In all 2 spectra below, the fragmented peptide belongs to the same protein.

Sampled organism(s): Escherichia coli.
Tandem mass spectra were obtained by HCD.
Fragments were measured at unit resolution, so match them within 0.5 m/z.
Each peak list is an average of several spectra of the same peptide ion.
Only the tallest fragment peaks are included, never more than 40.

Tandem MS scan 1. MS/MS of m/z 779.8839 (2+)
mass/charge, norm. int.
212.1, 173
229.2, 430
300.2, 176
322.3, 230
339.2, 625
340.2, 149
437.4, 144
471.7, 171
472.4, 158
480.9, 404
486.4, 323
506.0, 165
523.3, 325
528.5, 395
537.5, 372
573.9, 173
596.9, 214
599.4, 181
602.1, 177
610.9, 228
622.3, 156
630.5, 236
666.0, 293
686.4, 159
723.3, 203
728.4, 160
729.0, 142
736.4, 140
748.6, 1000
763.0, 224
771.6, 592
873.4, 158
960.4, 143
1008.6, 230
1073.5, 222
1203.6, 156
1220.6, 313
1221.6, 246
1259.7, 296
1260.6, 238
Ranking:
- NNAGGHANHSL(+6)FWK, probability 99%
Matched peaks: 599.4 (y4), 686.4 (y5), 1008.6 (y8), 602.1 (y10^2+), 1259.7 (y11), 630.5 (y11^2+), 666.0 (y12^2+), 229.2 (b2), 300.2 (b3), 622.3 (b7), 736.4 (b8), 873.4 (b9), 437.4 (b9^2+), 960.4 (b10), 480.9 (b10^2+), 212.1 (b2-17), 339.2 (b4-18), 523.3 (a6), 1260.6 (y11 isotope)

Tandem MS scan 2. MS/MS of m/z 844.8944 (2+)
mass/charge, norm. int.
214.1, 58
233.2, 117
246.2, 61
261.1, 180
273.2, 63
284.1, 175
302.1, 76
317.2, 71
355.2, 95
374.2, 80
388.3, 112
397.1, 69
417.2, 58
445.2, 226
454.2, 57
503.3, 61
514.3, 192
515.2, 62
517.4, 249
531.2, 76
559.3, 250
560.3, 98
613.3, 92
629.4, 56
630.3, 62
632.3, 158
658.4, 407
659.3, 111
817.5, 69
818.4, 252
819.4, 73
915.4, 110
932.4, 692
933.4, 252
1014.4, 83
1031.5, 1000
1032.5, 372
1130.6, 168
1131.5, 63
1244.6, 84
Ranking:
- E(pyro)FWNVVNWDEAAAR, probability 99%
Matched peaks: 246.2 (y2), 317.2 (y3), 388.3 (y4), 517.4 (y5), 632.3 (y6), 818.4 (y7), 932.4 (y8), 1031.5 (y9), 1130.6 (y10), 1244.6 (y11), 445.2 (b3), 559.3 (b4), 658.4 (b5), 915.4 (y8-17), 1014.4 (y9-17), 417.2 (a3), 531.2 (a4), 630.3 (a5), 560.3 (b4 isotope), 659.3 (b5 isotope), 819.4 (y7 isotope), 933.4 (y8 isotope), 1032.5 (y9 isotope), 1131.5 (y10 isotope)

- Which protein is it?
  Superoxide dismutase [Mn] (sodA, P00448).

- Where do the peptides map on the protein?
  NNAGGHANHSLFWK (74-87), EFWNVVNWDEAAAR (188-201).

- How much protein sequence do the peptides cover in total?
  28 of 206 residues, which is 14%.